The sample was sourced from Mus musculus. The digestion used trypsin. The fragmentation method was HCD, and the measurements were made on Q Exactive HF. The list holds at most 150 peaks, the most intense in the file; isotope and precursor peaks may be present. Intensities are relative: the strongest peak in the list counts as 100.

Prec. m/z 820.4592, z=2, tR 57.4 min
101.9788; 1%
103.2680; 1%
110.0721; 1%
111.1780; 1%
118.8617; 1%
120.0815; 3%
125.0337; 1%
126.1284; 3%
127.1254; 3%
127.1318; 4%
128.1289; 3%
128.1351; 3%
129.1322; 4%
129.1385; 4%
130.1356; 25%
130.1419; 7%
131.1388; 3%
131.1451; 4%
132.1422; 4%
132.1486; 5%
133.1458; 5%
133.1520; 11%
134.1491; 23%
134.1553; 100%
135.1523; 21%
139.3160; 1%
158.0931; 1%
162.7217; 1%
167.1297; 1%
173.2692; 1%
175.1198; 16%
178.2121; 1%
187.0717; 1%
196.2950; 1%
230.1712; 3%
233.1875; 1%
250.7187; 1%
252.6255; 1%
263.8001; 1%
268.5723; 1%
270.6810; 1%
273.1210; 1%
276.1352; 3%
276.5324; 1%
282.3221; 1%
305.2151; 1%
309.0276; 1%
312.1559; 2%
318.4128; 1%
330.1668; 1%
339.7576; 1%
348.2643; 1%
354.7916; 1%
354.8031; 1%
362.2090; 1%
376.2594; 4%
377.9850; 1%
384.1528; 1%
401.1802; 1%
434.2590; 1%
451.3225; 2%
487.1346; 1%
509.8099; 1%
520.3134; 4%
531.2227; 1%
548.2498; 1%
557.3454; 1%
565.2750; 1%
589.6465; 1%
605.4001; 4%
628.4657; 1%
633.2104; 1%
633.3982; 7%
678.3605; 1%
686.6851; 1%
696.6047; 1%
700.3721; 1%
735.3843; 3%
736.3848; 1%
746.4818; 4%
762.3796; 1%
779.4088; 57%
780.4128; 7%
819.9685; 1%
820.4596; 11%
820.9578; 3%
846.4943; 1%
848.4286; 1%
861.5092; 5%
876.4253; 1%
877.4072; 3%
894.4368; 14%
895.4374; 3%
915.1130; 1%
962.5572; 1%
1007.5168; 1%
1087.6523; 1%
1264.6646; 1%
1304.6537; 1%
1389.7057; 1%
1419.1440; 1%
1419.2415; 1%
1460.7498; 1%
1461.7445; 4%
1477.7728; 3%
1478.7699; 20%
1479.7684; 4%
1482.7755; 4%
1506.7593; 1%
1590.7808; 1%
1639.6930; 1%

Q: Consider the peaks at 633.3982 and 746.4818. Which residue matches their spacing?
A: Measured gap 113.0836 versus residue mass 113.0841: a match to leucine or isoleucine (L/I).

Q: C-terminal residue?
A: Arginine, symbol R.

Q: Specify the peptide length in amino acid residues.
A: Residue count: 12.

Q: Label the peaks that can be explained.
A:
y1: 175.1198
y4: 565.2750
y5: 678.3605
y6: 779.4088
y7: 894.4368
y8: 1007.5168
y11: 1264.6646
b1: 376.2594
b3: 520.3134
b4: 633.3982
b5: 746.4818
b6: 861.5092
b7: 962.5572
y1-NH3: 158.0931
y2-NH3: 273.1210
y3-NH3: 401.1802
y4-NH3: 548.2498
y6-NH3: 762.3796
y7-H2O: 876.4253
y7-NH3: 877.4072
a1: 348.2643
a4: 605.4001
parent^2+: 820.4596
int. FQ: 276.1352
int. IDT-H2O: 312.1559
int. IDT: 330.1668
int. TLF: 362.2090
imm(F): 120.0815
intact tag: 305.2151
tag reporter: 126.1284
tag reporter: 127.1254
tag reporter: 127.1318
tag reporter: 128.1289
tag reporter: 128.1351
tag reporter: 129.1322
tag reporter: 129.1385
tag reporter: 130.1356
tag reporter: 130.1419
tag reporter: 131.1388
tag reporter: 131.1451
tag reporter: 132.1422
tag reporter: 132.1486
tag reporter: 133.1458
tag reporter: 133.1520
tag reporter: 134.1491
tag reporter: 134.1553
tag reporter: 135.1523
y6 13C: 780.4128
parent^2+ 13C: 820.9578
y7 13C: 895.4374

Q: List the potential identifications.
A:
#1 (tmtpro)-ASGIIDTLFQDR: 99%

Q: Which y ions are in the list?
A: y1, y4, y5, y6, y7, y8 and y11.

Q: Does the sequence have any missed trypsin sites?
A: Missed cleavages: none.

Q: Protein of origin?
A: Clusterin (Clu, Q06890), residues 182 to 193.